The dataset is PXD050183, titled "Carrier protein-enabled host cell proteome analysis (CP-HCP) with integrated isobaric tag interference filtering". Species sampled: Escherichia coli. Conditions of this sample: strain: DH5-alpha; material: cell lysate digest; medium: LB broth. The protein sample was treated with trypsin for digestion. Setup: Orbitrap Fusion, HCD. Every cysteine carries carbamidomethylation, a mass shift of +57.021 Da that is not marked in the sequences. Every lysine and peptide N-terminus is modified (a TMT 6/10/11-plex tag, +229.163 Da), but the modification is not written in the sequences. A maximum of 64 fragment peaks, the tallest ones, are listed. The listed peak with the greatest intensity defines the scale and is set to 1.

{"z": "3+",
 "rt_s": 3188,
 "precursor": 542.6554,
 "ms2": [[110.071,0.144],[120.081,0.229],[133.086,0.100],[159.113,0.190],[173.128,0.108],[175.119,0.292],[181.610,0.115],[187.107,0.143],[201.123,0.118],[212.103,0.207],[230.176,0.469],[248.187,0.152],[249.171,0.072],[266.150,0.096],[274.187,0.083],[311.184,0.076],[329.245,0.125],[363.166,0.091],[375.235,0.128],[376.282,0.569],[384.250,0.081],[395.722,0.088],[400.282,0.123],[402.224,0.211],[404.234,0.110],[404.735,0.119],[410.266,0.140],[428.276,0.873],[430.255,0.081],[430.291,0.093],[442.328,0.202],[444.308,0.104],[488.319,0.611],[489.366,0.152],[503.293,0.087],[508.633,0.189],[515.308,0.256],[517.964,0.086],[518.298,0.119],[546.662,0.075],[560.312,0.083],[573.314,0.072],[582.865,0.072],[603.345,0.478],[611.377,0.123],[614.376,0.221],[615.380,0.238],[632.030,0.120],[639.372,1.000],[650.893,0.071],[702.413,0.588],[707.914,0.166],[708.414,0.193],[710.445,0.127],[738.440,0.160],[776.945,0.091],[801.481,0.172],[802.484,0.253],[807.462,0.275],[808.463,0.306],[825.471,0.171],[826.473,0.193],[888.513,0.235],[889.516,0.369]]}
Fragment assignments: 159.113: internal VS-CO, 173.128: internal TV-CO, 175.119: y_1, 187.107: internal VS, 201.123: internal TV, 212.103: internal PN, 274.187: y_2, 375.235: y_3, 488.319: y_4, 603.345: y_5, 639.372: b_4, 702.413: y_6, 738.440: b_5, 801.481: y_7, 807.462: b_6-H2O, 825.471: b_6, 888.513: y_8
Interpretation: PTPNVSVVDLTVR 0.99
Elemental formula: C69[13C]4H125N18[15N]O22; Monoisotopic mass: 1624.9351 Da; Error: +5.7 ppm; Explained intensity: 38%; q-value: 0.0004; Organism: Escherichia coli; Termini: one end was not made by the enzyme; Order taken from the database: P1-N4